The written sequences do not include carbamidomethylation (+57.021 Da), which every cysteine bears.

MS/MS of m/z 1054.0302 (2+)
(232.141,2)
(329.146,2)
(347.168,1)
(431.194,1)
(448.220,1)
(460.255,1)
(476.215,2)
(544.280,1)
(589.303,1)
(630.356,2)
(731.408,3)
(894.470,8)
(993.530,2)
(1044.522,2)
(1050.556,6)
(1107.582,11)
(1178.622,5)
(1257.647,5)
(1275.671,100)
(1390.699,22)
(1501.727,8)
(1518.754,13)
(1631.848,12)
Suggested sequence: GAEAFLQDPAGGVYTGLIDGR, probability 99%
PTMs: none
Chemical formula: C93H143N25O31
Calculated monoisotopic mass: 2106.0382 Da
Precursor error: +3.6 ppm
Intensity explained: 98%
Bonds covered: 15 of 20
Protein match: Strictosidine synthase domain-containing protein (BN1205_083340, B9QE17)
Measured neutral mass: 2106.046 Da
Labelled peaks: y2 = 232.141, b4 = 329.146, y3 = 347.168, a5 = 448.220, y4 = 460.255, b5 = 476.215, b6 = 589.303, y6 = 630.356, y7 = 731.408, y8 = 894.470, y9 = 993.530, y10 = 1050.556, y11 = 1107.582, y12 = 1178.622, y13-H2O = 1257.647, y13 = 1275.671, y14 = 1390.699, y15-NH3 = 1501.727, y15 = 1518.754, y16 = 1631.848

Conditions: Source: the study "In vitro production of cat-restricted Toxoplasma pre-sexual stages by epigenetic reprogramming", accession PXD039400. Organisms in this study: Homo sapiens and Toxoplasma gondii RH. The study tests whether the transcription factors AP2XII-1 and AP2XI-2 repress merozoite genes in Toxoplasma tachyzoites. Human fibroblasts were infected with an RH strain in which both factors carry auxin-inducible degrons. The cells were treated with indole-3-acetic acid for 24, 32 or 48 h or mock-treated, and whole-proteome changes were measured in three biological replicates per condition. Recorded for this sample: strain: RH AP2XII-1 mAID / AP2XI-2 mAID; material: infected human foreskin fibroblast cells; genotype: AP2XII-1 and AP2XI-2 conditional double knockdown (auxin-inducible degron); treatment: indole-3-acetic acid (AP2 depletion); time: 48 h; medium: DMEM with 10% fetal bovine serum. Proteins were subjected to digestion with trypsin. Acquired on Q Exactive HF.